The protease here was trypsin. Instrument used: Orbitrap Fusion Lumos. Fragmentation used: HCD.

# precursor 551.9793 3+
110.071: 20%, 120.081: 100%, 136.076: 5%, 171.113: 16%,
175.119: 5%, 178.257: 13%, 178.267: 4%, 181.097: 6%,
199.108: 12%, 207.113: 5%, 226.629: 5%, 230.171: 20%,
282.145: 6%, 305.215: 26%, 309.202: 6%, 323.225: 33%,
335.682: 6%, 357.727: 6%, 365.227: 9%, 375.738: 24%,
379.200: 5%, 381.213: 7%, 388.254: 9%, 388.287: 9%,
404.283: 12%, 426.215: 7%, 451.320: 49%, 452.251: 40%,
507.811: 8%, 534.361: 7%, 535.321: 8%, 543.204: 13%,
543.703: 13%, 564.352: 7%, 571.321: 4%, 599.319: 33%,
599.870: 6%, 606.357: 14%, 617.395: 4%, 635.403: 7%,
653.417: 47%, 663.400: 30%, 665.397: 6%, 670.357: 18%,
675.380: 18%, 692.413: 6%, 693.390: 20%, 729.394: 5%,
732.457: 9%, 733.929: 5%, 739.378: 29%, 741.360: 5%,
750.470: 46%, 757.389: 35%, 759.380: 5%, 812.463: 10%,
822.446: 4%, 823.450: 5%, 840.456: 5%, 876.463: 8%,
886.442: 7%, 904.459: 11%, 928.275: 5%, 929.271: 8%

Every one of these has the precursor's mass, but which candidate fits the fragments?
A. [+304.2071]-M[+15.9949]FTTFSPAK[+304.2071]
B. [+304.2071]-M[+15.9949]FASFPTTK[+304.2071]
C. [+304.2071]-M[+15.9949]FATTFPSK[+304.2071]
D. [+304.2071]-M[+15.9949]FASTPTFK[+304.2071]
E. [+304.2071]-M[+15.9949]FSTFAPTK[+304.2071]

B fits best. Number of matched b and y ions: 3 for A, 9 for B, 5 for C, 5 for D and 3 for E.

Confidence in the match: 99%
Marked peaks: F immonium at 120.081, internal PT-CO at 171.113, internal PT-H2O at 181.097, internal PT at 199.108, cleaved tag at 305.215, y_4++ at 375.738, y_1+ at 451.320, b_1+ at 452.251, y_2-H2O+ at 534.361, b_2-CH4SO+ at 535.321, a_2+ at 571.321, b_2+ at 599.319, b_3-CH4SO+ at 606.357, y_3-H2O+ at 635.403, y_3+ at 653.417, b_3+ at 670.357, b_4-CH4SO+ at 693.390, a_4+ at 729.394, y_4-H2O+ at 732.457, b_4-H2O+ at 739.378, y_4+ at 750.470, b_4+ at 757.389, b_5-CH4SO+ at 840.456, a_5+ at 876.463, b_5-H2O+ at 886.442, b_5+ at 904.459